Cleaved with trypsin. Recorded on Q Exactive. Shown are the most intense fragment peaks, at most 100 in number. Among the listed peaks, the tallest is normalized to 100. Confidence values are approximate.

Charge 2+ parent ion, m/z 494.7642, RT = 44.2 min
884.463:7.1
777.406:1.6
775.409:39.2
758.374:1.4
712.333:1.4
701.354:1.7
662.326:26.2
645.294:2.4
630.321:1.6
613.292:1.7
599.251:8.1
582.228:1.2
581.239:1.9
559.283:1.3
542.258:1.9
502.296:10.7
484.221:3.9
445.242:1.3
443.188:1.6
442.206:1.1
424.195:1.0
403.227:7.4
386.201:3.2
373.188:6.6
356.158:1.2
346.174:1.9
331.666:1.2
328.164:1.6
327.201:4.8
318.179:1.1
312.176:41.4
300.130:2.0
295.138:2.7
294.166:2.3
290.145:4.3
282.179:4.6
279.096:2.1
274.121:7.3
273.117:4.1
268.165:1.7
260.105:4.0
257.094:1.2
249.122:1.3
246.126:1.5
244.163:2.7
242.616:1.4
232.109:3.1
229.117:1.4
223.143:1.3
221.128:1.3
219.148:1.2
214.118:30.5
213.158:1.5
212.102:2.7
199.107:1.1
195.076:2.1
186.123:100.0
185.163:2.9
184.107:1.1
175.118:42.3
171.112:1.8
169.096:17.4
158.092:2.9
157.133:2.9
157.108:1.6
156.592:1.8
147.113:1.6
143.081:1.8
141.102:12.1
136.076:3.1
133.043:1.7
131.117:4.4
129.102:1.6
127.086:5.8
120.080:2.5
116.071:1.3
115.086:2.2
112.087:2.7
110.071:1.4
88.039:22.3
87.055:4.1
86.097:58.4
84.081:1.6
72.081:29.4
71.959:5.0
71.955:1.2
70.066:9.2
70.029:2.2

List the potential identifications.
NVLC[+57.0215]VIDR (secure)

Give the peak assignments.
72.08 imm V; 86.10 imm L/I; 87.06 a1; 88.04 imm D; 112.09 imm R-NH3; 133.04 imm C(cam); 157.11 y1-H2O; 158.09 y1-NH3; 175.12 y1; 185.16 internal VL-CO; 186.12 a2; 213.16 internal VL; 214.12 b2; 229.12 internal ID; 232.11 internal C[+57.0215]V-CO; 246.13 internal LC[+57.0215]-CO; 260.11 internal C[+57.0215]V; 273.12 y2-NH3; 274.12 internal LC[+57.0215]; 290.15 y2; 327.20 b3; 331.67 y5++; 373.19 internal VLC[+57.0215]; 386.20 y3-NH3; 403.23 y3; 502.30 y4; 645.29 y5-NH3; 662.33 y5; 775.41 y6